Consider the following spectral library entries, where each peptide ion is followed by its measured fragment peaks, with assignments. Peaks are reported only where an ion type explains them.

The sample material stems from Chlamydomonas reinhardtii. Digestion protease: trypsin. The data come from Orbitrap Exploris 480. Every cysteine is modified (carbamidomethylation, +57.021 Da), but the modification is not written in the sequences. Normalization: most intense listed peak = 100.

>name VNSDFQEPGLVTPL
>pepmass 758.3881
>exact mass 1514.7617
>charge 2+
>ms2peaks
#1 214.119   3 b2
#2 229.155   100 y2
#3 268.166   5 int(PGL)
#4 330.203   18 y3
#5 367.234   5 int(PGLV)
#6 468.283   12 int(PGLVT)
#7 691.304   3 b6
#8 696.430   14 y7
#9 803.323   5 b7-NH3
#10 820.349   12 b7
#11 974.420   3 b9
#12 1087.504   7 b10
#13 1186.580   4 b11
#14 1287.622   5 b12
Posterior probability: 0.99